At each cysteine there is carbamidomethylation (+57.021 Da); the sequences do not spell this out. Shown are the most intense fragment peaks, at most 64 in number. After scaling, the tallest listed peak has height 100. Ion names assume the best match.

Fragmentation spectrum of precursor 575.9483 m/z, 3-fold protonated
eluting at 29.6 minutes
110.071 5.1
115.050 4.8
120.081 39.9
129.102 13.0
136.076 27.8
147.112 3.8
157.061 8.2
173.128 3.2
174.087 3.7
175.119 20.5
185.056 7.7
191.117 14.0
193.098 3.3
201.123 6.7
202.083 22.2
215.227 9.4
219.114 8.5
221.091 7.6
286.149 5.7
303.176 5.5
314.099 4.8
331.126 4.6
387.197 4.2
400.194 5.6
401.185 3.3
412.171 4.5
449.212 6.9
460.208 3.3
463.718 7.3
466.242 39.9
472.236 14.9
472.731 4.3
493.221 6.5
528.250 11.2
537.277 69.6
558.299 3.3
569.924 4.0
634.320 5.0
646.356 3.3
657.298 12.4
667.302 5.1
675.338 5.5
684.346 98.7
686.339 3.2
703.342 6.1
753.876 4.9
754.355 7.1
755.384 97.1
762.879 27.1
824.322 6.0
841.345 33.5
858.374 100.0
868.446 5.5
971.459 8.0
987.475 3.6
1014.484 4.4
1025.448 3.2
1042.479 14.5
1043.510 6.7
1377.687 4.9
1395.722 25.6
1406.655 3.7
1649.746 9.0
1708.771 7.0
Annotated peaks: {"175.119": "y1 +R", "303.176": "y2 +Q", "466.242": "y3 +Y", "537.277": "y4 +A", "684.346": "y5 +F", "755.384": "y6 +A", "634.320": "y10++", "1395.722": "y11 +Q", "762.879": "y12++ +E", "202.083": "b2 +SN", "331.126": "b3 +E", "858.374": "b7", "971.459": "b8 +I", "1042.479": "b9 +A", "286.149": "y2-NH3", "449.212": "y3-NH3", "1377.687": "y11-H2O", "753.876": "y12-H2O++", "754.355": "y12-NH3++", "185.056": "b2-NH3", "314.099": "b3-NH3", "841.345": "b7-NH3", "1025.448": "b9-NH3", "1406.655": "b12-NH3", "703.342": "b12-H2O++", "174.087": "a2", "191.117": "int(AF-CO)", "219.114": "int(AF)", "400.194": "int(RQD)", "528.250": "int(NEQR)", "120.081": "immonium F", "136.076": "immonium Y"}
Match: SNEQRQDIAFAYQR (near certain, 99%)
PTMs: none; Error: +0.0 ppm; Intensity explained: 79%; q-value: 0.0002; Protein match: Annexin A2 (ANXA2, P04272); Protein positions: 64-77; Observed mass: 1724.823 Da

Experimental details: Sampled organism(s): Bos taurus. Sample details: material: primary hepatocytes; treatment: BCAA supplementation (33% extra valine, leucine, isoleucine); medium: serum-free medium mimicking early postpartum plasma with 1 mM fatty acids; time: 72 h. Peptides were produced with trypsin as the protease. The mass spectrometer was Q Exactive.